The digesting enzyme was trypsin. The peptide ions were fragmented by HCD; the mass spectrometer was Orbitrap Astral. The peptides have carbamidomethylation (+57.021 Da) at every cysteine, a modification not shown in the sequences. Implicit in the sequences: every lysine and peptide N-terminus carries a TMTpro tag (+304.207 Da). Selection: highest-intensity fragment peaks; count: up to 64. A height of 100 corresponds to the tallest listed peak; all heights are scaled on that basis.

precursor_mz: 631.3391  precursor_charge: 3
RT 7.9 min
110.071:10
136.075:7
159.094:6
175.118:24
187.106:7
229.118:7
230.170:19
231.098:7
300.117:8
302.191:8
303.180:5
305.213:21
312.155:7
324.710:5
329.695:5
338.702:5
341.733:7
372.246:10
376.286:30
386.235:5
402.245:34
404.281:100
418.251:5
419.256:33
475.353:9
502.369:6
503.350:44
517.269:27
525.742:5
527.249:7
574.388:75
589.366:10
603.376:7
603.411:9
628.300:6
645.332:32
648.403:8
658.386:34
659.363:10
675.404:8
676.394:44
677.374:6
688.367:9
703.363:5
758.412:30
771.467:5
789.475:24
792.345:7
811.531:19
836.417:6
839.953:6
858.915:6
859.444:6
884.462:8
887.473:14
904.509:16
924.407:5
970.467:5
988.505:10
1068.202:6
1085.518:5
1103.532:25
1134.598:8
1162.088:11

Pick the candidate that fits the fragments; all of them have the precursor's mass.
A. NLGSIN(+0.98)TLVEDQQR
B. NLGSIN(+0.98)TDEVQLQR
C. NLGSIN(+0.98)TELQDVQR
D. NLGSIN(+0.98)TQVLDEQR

Selected: C, NLGSIN(+0.98)TELQDVQR.

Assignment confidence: 0.99
Interpreted peaks: y1 175.118 | y2 303.180 | y3 402.245 | y4 517.269 | y5 645.332 | y6 758.412 | y7 887.473 | y8 988.505 | y9 1103.532 | b1 419.256 | b3 589.366 | b4 676.394 | b5 789.475 | b6 904.509 | b8 1134.598 | y5-NH3 628.300 | y9-H2O 1085.518 | b4-H2O 658.386 | b4-NH3 659.363 | b5-H2O 771.467 | a4 648.403 | int IN(+0.98) 229.118 | int TE 231.098 | whole tag 305.213